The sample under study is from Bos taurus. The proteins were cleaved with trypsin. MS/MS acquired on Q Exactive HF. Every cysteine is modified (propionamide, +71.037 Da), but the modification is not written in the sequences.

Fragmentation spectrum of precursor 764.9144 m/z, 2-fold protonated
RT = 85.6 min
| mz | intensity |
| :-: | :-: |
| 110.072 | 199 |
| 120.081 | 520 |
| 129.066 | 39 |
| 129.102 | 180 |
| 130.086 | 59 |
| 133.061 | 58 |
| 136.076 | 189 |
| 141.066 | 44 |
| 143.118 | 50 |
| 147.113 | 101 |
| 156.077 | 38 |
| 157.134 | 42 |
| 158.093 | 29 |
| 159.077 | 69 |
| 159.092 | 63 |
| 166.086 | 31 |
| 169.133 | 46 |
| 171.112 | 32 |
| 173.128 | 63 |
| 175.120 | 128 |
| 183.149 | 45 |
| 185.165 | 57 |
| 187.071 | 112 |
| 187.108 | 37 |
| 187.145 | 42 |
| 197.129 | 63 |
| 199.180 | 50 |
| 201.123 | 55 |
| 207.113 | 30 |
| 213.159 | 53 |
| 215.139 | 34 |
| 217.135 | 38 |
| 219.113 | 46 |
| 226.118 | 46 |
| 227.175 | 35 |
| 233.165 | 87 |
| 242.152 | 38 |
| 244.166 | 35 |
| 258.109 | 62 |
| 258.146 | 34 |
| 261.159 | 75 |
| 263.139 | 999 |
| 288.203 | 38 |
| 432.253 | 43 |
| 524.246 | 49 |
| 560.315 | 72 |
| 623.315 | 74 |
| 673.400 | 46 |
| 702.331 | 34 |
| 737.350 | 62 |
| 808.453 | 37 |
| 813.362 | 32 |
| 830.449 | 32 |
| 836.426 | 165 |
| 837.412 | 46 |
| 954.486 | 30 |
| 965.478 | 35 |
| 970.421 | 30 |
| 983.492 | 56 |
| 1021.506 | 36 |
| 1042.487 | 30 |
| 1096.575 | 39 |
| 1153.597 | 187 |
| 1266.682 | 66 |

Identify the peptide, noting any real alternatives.
GTDHLVNVFLGIPF [99%]

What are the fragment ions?
110.07 imm. H, 120.08 imm. F, 141.07 b2-H2O, 143.12 LG-CO internal, 159.08 b2, 166.09 y1, 171.11 LG internal, 185.17 LV-CO internal, 213.16 LV internal, 233.17 FL-CO internal, 261.16 FL internal, 263.14 y2, 524.25 b5, 623.32 b6, 836.43 b8, 965.48 b9-H2O, 983.49 b9, 1096.58 b10, 1153.60 b11, 1266.68 b12

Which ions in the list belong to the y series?
y1 and y2.

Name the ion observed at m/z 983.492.
The m/z 983.492 peak is b9, meaning the first 9 residues (GTDHLVNVF), charge 1+.